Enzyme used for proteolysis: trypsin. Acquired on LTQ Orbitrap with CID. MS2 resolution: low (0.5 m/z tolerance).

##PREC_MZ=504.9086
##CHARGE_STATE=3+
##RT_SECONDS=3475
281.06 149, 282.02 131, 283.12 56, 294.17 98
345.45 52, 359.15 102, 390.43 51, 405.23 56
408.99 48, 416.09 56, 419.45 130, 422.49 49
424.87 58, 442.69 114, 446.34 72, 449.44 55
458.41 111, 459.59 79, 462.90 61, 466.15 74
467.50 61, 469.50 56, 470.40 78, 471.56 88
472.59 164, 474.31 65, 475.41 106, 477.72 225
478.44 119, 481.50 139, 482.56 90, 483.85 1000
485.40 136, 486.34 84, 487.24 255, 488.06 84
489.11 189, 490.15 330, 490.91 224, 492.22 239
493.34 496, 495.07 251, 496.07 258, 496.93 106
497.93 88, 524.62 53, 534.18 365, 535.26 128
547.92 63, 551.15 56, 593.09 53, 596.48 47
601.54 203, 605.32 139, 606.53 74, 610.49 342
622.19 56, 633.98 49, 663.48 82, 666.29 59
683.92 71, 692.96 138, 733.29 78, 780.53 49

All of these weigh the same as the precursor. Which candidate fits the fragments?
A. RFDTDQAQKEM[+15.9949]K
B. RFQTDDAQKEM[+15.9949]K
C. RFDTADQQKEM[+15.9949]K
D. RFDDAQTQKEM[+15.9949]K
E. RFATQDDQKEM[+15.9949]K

D = RFDDAQTQKEM[+15.9949]K. The b and y ion matches total 9 for A, 7 for B, 9 for C, 13 for D and 6 for E.

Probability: 95%
Fragment annotation:
* 294.17 = y2
* 405.23 = y3-18
* 490.15 = y8^2+
* 534.18 = b4
* 535.26 = b4 isotope
* 547.92 = y9^2+
* 605.32 = b5 or y10^2+
* 610.49 = b10^2+
* 683.92 = b11^2+
* 733.29 = b6
* 780.53 = y6